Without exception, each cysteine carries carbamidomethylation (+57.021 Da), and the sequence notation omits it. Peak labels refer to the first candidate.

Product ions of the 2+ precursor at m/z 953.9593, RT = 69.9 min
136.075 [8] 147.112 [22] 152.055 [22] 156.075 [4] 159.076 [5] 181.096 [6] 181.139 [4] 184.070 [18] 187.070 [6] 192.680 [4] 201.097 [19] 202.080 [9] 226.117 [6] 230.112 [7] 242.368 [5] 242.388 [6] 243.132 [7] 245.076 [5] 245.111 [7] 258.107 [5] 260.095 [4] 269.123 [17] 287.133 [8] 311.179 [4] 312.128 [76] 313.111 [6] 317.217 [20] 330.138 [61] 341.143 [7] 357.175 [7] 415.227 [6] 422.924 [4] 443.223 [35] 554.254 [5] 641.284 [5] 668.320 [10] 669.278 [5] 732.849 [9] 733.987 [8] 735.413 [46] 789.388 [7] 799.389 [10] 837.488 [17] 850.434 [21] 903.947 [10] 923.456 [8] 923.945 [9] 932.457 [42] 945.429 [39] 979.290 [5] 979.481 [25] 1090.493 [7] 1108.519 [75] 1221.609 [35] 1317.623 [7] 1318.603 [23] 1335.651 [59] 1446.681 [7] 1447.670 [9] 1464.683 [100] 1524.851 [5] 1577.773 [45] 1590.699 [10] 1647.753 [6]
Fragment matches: 147.112 = y1 | 184.070 = b2-18 | 202.080 = b2 | 230.112 = int. TQ | 243.132 = int. IE | 245.076 = int. ED | 312.128 = b3-18 | 313.111 = b3-17 | 317.217 = y3 | 330.138 = b3 | 357.175 = int. IEN | 415.227 = a4 | 443.223 = b4 | 554.254 = b5-18 | 668.320 = y11(2+) | 669.278 = b6-17 | 732.849 = y12(2+) | 735.413 = y6 | 789.388 = y13(2+) | 799.389 = b7 | 850.434 = y7 | 903.947 = y15(2+) | 945.429 = p-17(2+) | 979.481 = y8 | 1108.519 = y9 | 1221.609 = y10 | 1317.623 = y11-18 | 1318.603 = y11-17 | 1335.651 = y11 | 1446.681 = y12-18 | 1447.670 = y12-17 | 1464.683 = y12 | 1577.773 = y13 | 1590.699 = b13
Interpretation: [+43.0058]-GTQIENIEEDFRDGLK, 99%
PTMs: carbamylation on the N-terminus
Mass error: -1.5 ppm
Matched intensity: 76%
Backbone bonds with an ion: 12 of 15
Measured neutral mass: 1905.904 Da

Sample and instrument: Source organism: Homo sapiens. Experimental condition: strain: HCA2-hTert; material: primary fibroblasts; genotype: wild type; treatment: heavy SILAC labeling (13C6 Arg, 13C6 Lys); time: 4 days of labeling; medium: SILAC MEM with 15% dialyzed FBS; setting: confluent quiescent culture; fraction: 2. Note that fragmentation was by HCD.